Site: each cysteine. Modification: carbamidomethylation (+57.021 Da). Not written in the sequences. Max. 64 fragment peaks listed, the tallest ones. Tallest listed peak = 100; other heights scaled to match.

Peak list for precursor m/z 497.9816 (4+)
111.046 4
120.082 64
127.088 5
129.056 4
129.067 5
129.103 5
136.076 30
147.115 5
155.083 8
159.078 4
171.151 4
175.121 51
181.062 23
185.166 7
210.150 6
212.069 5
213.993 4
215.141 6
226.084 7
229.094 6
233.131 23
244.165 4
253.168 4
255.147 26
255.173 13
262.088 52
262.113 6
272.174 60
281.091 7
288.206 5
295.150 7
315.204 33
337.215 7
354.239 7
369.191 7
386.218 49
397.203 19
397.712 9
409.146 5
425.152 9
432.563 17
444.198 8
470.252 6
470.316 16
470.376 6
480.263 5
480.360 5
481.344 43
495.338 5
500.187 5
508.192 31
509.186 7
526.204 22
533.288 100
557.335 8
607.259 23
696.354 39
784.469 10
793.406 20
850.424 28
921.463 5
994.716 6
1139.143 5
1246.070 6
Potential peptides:
#1 NM(ox)YTVQNNSAGPYFNPR: firm, 99%
Mods: oxidation on M2; Precursor error: +6.3 ppm; Share of listed intensity explained: 64%; Bond coverage: 11 of 16
Matched peaks:
120.082 → F immonium
127.088 → internal-GP-CO
129.067 → internal-AG
136.076 → Y immonium
155.083 → internal-GP
159.078 → internal-SA
175.121 → y1
229.094 → internal-NN
255.147 → y2-NH3
262.088 → b2
272.174 → y2
369.191 → y3-NH3
386.218 → y3
397.203 → y6++
425.152 → b3
508.192 → b4-H2O
526.204 → b4
533.288 → y4
607.259 → b5-H2O
696.354 → y5
793.406 → y6
850.424 → y7
921.463 → y8

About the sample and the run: Organism(s): Homo sapiens. The digestion used trypsin. Ion dissociation was performed by HCD.